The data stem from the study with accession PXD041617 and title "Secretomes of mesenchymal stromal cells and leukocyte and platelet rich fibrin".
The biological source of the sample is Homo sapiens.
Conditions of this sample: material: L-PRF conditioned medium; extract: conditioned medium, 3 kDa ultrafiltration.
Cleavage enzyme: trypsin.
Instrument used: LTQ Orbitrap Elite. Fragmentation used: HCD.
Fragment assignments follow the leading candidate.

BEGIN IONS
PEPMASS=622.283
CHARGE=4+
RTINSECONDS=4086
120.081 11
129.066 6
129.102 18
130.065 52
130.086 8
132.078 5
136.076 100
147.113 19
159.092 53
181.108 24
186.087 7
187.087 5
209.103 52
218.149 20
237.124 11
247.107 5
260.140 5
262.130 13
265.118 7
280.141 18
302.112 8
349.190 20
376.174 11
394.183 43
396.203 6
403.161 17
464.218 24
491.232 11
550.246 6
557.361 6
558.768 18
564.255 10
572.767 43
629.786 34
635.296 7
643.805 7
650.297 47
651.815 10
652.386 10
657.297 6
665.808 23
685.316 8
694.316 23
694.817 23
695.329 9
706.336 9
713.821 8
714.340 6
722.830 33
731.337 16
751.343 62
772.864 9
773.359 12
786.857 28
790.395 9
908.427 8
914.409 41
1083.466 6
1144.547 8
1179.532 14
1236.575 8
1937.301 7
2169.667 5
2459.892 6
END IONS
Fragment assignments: 129.102 y1-H2O | 130.086 y1-NH3 | 136.076 Y immonium | 147.113 y1 | 159.092 W immonium | 181.108 a2 | 186.087 int. AN | 209.103 b2 | 218.149 y2 | 237.124 int. YT-CO | 247.107 int. YT-H2O | 262.130 b3-H2O | 265.118 int. YT | 280.141 b3 | 302.112 int. WD | 349.190 y3 | 376.174 y6(2+) | 394.183 b4 | 403.161 int. TWD | 464.218 y4 | 491.232 b5 | 550.246 y9(2+) | 564.255 b10-NH3(2+) | 572.767 b10(2+) | 650.297 y5 | 657.297 b11-NH3(2+) | 665.808 b11(2+) | 685.316 b12-H2O(2+) | 694.316 b12(2+) | 694.817 b12(2+) 13C | 713.821 b13-H2O(2+) | 722.830 b13(2+) | 751.343 y6 | 786.857 b14(2+) | 914.409 y7
Candidates, best first:
1) HAANPNGRYYWGGQYTWDMAK, confident
PTMs: none | Calculated mass: 2485.1022 Da | Bonds covered: 15 of 20 | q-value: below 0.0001 | Measured neutral mass: 2485.103 Da | Specificity: one end was not made by the enzyme